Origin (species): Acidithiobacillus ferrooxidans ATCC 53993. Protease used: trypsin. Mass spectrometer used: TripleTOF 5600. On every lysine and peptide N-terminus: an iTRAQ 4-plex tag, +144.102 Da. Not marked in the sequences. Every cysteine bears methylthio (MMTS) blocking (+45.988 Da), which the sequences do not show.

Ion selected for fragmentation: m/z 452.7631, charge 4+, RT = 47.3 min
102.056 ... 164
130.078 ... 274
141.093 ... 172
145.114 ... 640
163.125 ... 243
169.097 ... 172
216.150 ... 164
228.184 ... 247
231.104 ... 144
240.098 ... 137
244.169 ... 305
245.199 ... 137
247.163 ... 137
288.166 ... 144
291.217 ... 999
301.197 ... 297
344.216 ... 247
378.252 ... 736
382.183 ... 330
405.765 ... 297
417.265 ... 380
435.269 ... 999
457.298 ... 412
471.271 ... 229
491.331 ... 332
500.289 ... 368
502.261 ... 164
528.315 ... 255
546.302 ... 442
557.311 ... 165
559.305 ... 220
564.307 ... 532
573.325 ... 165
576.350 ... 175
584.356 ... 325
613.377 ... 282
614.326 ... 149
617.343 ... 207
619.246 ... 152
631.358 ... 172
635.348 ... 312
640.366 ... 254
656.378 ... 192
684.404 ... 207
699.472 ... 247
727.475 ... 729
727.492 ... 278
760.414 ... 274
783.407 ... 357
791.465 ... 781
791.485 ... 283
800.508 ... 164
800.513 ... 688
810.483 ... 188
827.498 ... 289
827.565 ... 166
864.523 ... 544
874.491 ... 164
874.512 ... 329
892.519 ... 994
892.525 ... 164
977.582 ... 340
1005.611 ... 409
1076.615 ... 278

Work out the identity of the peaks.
{"y1+": 291.217, "y2+": 378.252, "y3+": 435.269, "y4+": 564.307, "y5+": 635.348, "b4+": 791.465, "b5+": 892.519, "b6+": 1005.611, "y3-H2O+": 417.265, "y4-H2O+": 546.302, "y5-H2O+": 617.343, "y9-H2O++": 500.289, "y10-H2O++": 557.311, "y11-NH3++": 614.326, "b4-CH4SO+": 727.475, "b5-H2O+": 874.512, "a5+": 864.523, "Imm-E": 102.056}

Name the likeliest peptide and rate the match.
M[Oxidation]KLNTIAPAEGSK [99%]

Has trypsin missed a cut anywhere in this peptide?
Count: 1. Location: after K2.

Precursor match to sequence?
m/z calculated: 452.7632. Resulting error: -0.3 ppm.

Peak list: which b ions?
b4, b5 and b6.